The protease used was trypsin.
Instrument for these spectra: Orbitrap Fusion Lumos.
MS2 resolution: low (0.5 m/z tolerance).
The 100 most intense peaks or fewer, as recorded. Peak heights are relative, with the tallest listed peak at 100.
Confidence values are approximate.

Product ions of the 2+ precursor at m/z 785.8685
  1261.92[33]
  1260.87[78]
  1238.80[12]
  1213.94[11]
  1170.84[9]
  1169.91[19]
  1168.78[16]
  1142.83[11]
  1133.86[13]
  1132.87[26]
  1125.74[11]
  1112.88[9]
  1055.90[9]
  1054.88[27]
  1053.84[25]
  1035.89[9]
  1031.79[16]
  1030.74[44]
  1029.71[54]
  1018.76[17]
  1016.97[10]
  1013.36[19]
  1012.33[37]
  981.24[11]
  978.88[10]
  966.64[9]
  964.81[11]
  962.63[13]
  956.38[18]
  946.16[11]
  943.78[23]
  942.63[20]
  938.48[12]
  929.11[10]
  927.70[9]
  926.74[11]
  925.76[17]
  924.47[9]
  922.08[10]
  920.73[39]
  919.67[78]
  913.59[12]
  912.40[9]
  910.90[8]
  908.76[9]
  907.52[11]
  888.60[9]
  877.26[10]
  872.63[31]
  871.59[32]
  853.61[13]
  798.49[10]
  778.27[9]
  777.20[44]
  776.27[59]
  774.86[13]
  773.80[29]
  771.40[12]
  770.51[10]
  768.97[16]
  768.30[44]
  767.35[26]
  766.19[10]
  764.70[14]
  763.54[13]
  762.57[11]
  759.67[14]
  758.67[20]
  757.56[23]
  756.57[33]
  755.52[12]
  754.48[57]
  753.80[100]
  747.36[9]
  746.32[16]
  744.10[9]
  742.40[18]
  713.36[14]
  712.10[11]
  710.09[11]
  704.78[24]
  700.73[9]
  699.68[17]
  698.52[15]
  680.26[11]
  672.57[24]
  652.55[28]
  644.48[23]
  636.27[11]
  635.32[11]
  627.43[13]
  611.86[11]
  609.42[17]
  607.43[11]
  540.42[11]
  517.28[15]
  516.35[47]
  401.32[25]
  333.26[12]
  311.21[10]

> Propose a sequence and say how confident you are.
{"YM[Oxidation]QNVYFYIADK": "almost certain, 99%"}

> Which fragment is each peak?
311.21 = b2+ | 333.26 = y3+ | 609.42 = y5+ | 652.55 = b5+ | 756.57 = y6+ | 798.49 = b6-NH3+ | 919.67 = y7+ | 920.73 = y7+ isotope | 962.63 = b7+ | 1018.76 = y8+ | 1125.74 = b8+ | 1132.87 = y9+ | 1133.86 = y9+ isotope | 1238.80 = b9+ | 1260.87 = y10+ | 1261.92 = y10+ isotope

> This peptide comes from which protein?
ER membrane protein complex subunit 1 (SELMODRAFT_84520, D8R415), residues 587 to 598 (not unique: other genes encoding it, 1).